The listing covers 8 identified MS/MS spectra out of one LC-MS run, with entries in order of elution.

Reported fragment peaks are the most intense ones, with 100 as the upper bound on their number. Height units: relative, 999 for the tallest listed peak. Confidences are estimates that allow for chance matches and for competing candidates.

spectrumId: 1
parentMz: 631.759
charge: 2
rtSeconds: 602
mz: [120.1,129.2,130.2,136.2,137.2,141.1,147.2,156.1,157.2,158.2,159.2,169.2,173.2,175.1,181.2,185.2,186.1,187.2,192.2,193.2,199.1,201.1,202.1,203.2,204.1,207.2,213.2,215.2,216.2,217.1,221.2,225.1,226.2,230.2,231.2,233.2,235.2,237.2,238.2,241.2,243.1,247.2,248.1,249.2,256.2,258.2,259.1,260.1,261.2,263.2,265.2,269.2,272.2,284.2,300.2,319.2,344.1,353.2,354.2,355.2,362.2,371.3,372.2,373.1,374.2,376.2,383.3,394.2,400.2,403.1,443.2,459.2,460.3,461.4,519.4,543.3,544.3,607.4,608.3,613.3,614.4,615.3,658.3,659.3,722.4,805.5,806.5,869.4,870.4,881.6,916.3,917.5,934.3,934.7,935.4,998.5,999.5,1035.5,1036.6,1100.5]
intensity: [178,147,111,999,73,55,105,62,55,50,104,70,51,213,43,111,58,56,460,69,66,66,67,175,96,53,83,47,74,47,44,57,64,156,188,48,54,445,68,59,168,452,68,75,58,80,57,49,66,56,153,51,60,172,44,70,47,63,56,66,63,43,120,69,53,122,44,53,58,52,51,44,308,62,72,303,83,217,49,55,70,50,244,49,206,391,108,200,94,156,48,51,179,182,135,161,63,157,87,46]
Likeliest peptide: YTEFDM(ox)GNNR - near certain, 99%
Theoretical neutral mass: 1261.5034 Da | Cleavages seen: 6 of 9 | From protein: Lysosomal aspartic protease (409341, A0A7M7R743)
Labelled peaks: 247.2 b2-H2O, 237.2 a2, 460.3 y4, 607.4 y5, 175.1 y1, 722.4 y6, 869.4 y7, 120.1 imm(F), 998.5 y8, 265.2 b2, 376.2 b3-H2O, 870.4 y7 iso1, 999.5 y8 iso1, 461.4 y4 iso1, 272.2 y2-NH3, 394.2 b3, 608.3 y5 iso1

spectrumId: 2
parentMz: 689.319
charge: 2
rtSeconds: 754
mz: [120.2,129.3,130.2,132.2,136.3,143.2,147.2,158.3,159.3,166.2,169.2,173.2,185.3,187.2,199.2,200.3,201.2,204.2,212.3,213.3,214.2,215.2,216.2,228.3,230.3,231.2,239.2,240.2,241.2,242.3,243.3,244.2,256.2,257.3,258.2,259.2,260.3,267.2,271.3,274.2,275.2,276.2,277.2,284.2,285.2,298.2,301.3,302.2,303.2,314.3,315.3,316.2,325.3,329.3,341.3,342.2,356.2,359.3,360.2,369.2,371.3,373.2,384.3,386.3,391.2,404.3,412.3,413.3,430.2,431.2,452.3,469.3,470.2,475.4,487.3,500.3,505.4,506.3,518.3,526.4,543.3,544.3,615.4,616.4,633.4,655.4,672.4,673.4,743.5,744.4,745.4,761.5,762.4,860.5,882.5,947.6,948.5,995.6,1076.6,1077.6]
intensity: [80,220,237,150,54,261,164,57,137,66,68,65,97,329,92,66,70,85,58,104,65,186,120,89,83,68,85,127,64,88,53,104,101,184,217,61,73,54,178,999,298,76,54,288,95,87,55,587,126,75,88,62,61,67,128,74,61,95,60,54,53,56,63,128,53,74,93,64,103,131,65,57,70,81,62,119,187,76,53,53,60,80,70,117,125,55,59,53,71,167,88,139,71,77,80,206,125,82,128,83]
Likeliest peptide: DWESVQQTEQK - near certain, 99%
Theoretical neutral mass: 1376.6208 Da | Cleavages seen: 8 of 10
Labelled peaks: 274.2 a2, 302.2 b2, 284.2 b2-H2O, 258.2 y2-NH3, 947.6 y8, 505.4 y4, 257.3 y2-H2O, 744.4 y6-NH3, 147.2 y1, 761.5 y6, 159.3 imm(W), 431.2 b3, 1076.6 y9, 386.3 y3-H2O, 633.4 y5, 948.5 y8 iso1, 500.3 b4-H2O, 616.4 y5-NH3, 1077.6 y9 iso1, 860.5 y7, 506.3 y4 iso1, 404.3 y3, 762.4 y6 iso1, 743.5 y6-H2O, 615.4 y5-H2O, 487.3 y4-H2O, 518.3 b4

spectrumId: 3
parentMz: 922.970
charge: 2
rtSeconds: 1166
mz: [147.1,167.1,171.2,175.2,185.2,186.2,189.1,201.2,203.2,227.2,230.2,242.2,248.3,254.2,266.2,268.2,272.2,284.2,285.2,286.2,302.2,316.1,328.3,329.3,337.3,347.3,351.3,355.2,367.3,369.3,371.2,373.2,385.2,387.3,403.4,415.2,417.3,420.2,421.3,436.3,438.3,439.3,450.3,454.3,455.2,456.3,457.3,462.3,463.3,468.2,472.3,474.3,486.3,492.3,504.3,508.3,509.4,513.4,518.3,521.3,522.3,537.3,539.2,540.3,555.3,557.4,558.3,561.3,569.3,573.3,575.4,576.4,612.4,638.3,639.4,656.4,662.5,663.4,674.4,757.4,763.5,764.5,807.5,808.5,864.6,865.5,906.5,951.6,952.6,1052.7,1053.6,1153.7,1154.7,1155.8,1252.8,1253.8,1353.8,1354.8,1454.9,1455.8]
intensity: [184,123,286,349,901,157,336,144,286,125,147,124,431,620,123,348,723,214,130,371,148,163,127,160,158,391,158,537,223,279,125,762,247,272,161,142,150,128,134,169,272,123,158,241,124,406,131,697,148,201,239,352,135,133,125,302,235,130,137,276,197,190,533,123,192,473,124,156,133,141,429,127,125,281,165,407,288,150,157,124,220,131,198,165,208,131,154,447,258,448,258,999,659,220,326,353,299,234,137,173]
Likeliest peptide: STTTTTVTTSTTSIDVTK - near certain, 99%
Theoretical neutral mass: 1843.9262 Da | Cleavages seen: 15 of 17 | From protein: Uncharacterized protein (408347, A0A7M7R2M2)
Labelled peaks: 1153.7 y11, 373.2 b4-H2O, 272.2 b3-H2O, 462.3 y4, 1154.7 y11 iso1, 1052.7 y10, 951.6 y9, 248.3 y2, 575.4 y5, 347.3 y3, 474.3 b5-H2O, 189.1 b2, 1252.8 y12, 1353.8 y13, 662.5 y6, 171.2 b2-H2O, 1053.6 y10 iso1, 952.6 y9 iso1, 1354.8 y13 iso1, 763.5 y7, 864.6 y8, 147.1 y1, 329.3 y3-H2O, 674.4 b7-H2O, 663.4 y6 iso1, 463.3 y4 iso1, 230.2 y2-H2O, 1454.9 y14, 492.3 b5, 865.5 y8 iso1, 764.5 y7 iso1, 576.4 y5 iso1

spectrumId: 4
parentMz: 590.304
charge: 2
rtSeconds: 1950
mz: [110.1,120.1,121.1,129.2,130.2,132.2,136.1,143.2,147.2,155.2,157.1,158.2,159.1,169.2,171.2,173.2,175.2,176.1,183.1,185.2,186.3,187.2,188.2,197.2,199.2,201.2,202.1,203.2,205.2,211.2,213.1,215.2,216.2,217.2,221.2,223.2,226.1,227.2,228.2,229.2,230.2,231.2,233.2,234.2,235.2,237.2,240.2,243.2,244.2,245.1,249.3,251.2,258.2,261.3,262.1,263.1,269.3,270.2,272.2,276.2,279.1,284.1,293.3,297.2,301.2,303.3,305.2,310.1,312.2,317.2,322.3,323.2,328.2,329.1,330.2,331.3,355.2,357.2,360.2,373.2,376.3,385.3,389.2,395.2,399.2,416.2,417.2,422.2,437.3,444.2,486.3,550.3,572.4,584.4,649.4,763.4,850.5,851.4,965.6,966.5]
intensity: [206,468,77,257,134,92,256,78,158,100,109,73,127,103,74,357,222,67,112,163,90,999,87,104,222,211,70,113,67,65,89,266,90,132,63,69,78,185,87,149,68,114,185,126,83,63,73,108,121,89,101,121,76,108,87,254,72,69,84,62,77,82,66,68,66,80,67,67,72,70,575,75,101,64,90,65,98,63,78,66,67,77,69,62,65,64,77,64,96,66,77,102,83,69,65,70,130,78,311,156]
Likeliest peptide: TLDSNVLDFR - near certain, 99%
Theoretical neutral mass: 1178.5932 Da | Cleavages seen: 8 of 9 | From protein: Uncharacterized protein LOC550975 isoform X1 (550975, A0A7M7MW28)
Labelled peaks: 187.2 a2, 322.3 y2, 120.1 imm(F), 965.6 y8, 215.2 b2, 175.2 y1, 966.5 y8 iso1, 850.5 y7, 157.1 y1-H2O, 197.2 b2-H2O, 550.3 y4, 437.3 y3, 330.2 b3, 851.4 y7 iso1, 417.2 b4, 312.2 b3-H2O, 763.4 y6, 389.2 a4, 305.2 y2-NH3, 399.2 b4-H2O, 649.4 y5

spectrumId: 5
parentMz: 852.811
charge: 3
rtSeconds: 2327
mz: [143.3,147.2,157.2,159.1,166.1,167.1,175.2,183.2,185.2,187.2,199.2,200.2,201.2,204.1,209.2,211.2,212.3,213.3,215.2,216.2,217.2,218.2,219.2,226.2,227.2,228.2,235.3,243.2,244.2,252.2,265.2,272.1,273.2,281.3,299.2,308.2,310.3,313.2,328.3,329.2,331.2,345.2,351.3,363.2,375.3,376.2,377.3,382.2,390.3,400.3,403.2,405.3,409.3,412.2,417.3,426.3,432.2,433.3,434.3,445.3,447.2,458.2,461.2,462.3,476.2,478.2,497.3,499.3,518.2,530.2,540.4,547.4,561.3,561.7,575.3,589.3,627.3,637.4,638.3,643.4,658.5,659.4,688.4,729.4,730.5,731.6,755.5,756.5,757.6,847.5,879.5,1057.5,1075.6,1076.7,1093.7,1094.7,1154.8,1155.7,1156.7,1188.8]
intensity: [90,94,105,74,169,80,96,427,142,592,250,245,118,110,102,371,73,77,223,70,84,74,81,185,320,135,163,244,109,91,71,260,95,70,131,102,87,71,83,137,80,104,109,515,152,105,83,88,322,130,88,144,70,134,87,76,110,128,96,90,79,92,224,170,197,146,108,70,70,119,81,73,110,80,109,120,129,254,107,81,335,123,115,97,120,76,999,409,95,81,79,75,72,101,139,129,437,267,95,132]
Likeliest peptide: TINKPPISNQPIVPSSQPPPIGFK - near certain, 99%
Theoretical neutral mass: 2555.4112 Da | Cleavages seen: 12 of 23 | From protein: Uncharacterized protein LOC552728 (LOC552728, A0A7M7MPW4)
Labelled peaks: 755.5 y7, 187.2 a2, 1154.8 y11, 756.5 y7 iso1, 658.5 y6, 1155.7 y11 iso1, 215.2 b2, 1093.7 b10, 329.2 b3, 627.3 y12 2+, 659.4 y6 iso1, 561.3 y5, 351.3 y3, 147.2 y1, 447.2 y4-NH3, 426.3 b8 2+, 1057.5 y10, 547.4 b10 2+, 1075.6 b10-H2O, 281.3 y5 2+

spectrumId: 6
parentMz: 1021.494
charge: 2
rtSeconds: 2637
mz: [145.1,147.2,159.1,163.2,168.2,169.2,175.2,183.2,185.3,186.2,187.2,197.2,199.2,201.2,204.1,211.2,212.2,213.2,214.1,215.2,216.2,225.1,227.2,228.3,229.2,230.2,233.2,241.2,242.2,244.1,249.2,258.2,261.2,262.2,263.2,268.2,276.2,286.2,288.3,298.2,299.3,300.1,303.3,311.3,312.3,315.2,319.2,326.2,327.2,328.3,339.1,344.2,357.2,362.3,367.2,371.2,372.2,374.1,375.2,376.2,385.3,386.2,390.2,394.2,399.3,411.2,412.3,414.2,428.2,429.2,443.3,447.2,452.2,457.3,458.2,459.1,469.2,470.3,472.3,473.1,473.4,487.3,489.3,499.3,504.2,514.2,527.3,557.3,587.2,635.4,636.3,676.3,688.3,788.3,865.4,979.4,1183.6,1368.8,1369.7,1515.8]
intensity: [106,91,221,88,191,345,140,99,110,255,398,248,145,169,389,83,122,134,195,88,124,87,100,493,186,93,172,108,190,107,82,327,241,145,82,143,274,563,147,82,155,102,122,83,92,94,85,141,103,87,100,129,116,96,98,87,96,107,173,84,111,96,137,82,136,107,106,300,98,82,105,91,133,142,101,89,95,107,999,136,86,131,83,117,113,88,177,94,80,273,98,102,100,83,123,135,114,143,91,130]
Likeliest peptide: DAVQIFGGAGFNTEYPVEK - near certain, 99%
Theoretical neutral mass: 2040.9793 Da | Cleavages seen: 14 of 18 | From protein: Medium-chain specific acyl-CoA dehydrogenase, mitochondrial (408567, A0A7M7R2U7)
Labelled peaks: 472.3 y4, 286.2 b3, 187.2 b2, 169.2 b2-H2O, 258.2 a3, 414.2 b4, 276.2 y2, 635.4 y5, 159.1 a2, 527.3 b5, 375.2 y3, 268.2 b3-H2O, 1368.8 y13, 979.4 y8, 1515.8 y14, 865.4 y7, 499.3 a5, 1183.6 y10, 636.3 y5 iso1, 147.2 y1, 1369.7 y13 iso1, 788.3 b8

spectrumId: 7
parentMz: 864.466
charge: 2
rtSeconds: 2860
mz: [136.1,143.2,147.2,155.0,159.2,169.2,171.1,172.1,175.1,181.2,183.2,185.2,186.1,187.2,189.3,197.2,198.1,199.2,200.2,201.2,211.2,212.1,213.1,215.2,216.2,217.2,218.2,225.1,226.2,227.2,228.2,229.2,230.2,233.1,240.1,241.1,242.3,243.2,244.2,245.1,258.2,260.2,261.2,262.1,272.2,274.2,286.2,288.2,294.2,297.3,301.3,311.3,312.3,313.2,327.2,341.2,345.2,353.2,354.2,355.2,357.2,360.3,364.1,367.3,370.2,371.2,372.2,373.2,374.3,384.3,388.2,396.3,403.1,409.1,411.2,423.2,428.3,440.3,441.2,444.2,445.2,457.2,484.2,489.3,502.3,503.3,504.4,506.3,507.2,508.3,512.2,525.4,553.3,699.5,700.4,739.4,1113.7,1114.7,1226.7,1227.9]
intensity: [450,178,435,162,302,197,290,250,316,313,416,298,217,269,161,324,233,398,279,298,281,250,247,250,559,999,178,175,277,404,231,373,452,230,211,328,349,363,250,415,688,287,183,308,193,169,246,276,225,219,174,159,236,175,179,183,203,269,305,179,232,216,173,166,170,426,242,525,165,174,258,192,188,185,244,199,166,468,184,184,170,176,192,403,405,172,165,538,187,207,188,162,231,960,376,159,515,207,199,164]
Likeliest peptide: MIQELGDLEPLTQLK - near certain, 99%
Theoretical neutral mass: 1726.9175 Da | Cleavages seen: 9 of 14 | From protein: Probable U2 small nuclear ribonucleoprotein A' (412064, A0A7M7R9K0)
Labelled peaks: 217.2 a2, 699.5 y6, 373.2 b3, 1113.7 y10, 147.2 y1, 245.1 b2, 502.3 b4, 227.2 b2-H2O, 489.3 y4, 700.4 y6 iso1, 242.3 y2-H2O, 260.2 y2, 388.2 y3, 1114.7 y10 iso1, 345.2 a3, 1226.7 y11, 484.2 b4-H2O, 503.3 b4 iso1, 374.3 b3 iso1, 1227.9 y11 iso1

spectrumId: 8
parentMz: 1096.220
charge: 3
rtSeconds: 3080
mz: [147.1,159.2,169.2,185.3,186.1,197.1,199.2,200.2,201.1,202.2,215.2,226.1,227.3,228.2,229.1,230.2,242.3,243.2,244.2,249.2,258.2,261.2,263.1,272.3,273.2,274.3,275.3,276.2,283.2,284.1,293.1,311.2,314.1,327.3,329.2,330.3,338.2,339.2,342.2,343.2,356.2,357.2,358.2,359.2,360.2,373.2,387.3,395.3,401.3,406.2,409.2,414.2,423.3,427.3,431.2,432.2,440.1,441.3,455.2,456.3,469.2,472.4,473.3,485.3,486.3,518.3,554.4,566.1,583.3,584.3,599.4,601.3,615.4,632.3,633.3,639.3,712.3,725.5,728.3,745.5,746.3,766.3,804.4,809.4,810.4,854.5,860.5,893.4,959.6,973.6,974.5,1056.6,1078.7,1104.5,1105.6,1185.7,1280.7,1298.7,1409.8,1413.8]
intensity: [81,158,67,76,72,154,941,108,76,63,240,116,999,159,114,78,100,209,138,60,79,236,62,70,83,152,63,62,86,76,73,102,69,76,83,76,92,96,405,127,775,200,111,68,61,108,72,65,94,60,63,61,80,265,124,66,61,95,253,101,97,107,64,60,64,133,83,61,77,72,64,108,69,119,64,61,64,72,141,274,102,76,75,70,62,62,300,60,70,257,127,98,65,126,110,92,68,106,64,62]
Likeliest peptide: LIEIPEDLKYFYEIDNWMLDLNSGLNK via the M+1 peak - near certain, 98%
Theoretical neutral mass: 3284.6315 Da | Cleavages seen: 11 of 26 | From protein: Hexamerin 70a (Hex70a, A0A8U0WQF3)
Labelled peaks: 227.3 b2, 199.2 a2, 356.2 b3, 860.5 y8, 745.5 y7, 973.6 y9, 261.2 y2, 243.2 y2-H2O, 159.2 imm(W), 518.3 y5, 974.5 y9 iso1, 1104.5 y10, 431.2 y4 or y8 2+, 632.3 y6, 1105.6 y10 iso1, 373.2 y7 2+, 746.3 y7 iso1, 469.2 b4, 441.3 a4, 338.2 b3-H2O, 147.1 y1, 615.4 y6-NH3, 633.3 y6 iso1

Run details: This one is from Apis mellifera. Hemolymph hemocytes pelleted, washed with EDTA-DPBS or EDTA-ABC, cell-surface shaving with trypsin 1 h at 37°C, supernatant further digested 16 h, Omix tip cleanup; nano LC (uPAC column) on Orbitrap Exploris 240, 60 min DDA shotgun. Experimental condition: material: hemocytes; extract: cell-surface tryptic shaving peptides. The proteins had been digested by trypsin. Fragmentation was carried out by HCD, with Orbitrap Exploris 240 as the instrument. Fragment m/z values are accurate only to about 0.5.